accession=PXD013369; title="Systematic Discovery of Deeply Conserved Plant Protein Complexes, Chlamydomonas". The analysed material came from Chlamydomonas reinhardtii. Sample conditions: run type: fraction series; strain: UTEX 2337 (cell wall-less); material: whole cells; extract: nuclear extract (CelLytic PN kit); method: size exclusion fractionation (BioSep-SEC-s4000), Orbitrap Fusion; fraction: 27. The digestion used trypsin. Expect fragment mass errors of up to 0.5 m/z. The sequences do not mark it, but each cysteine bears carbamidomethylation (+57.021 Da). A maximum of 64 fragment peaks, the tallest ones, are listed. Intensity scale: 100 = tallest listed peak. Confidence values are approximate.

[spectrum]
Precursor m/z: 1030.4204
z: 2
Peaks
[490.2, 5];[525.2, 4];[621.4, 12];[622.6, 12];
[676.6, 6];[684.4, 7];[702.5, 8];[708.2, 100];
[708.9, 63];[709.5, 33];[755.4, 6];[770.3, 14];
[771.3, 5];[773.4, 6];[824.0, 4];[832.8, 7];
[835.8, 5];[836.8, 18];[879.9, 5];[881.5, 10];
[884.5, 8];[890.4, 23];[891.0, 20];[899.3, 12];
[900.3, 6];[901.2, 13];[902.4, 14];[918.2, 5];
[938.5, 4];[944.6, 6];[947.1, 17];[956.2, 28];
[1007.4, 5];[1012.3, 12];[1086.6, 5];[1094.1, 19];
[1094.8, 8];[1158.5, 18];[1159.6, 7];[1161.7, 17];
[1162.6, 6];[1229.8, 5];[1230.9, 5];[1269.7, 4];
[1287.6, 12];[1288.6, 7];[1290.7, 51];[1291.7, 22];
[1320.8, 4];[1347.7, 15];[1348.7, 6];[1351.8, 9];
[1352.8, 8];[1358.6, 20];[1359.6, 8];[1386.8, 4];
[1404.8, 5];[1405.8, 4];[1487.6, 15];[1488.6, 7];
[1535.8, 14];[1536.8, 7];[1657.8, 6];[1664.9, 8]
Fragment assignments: 525.2 y4; 684.4 b7-H2O; 702.5 b7; 755.4 b8-H2O; 770.3 y7; 771.3 y7 13C; 773.4 b8; 879.9 y16++; 881.5 y8-H2O or b17-H2O++; 884.5 b9-H2O; 890.4 b17++; 899.3 y8; 900.3 y8 13C; 902.4 b9; 944.6 y17++; 956.2 b18++; 1012.3 y9-H2O; 1158.5 y10; 1159.6 y10 13C; 1161.7 b11; 1162.6 b11 13C; 1269.7 y11-H2O; 1287.6 y11; 1288.6 y11 13C; 1290.7 b12; 1291.7 b12 13C; 1347.7 b13; 1348.7 b13 13C; 1358.6 y12; 1359.6 y12 13C; 1386.8 b14-H2O; 1404.8 b14; 1405.8 b14 13C; 1487.6 y13; 1488.6 y13 13C; 1535.8 b15; 1536.8 b15 13C; 1657.8 y15; 1664.9 b16
Rank 1: TAETGLEAEKMEGGMEDMM
Reliability: near certain
Modifications: none
Elemental formula: C81H134N20O34S4
Calculated mass: 2058.8254 Da
Precursor error: +0.4 ppm
Share of listed intensity explained: 53%
Backbone bonds with an ion: 15 of 18
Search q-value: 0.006
Precursor neutral mass: 2058.826 Da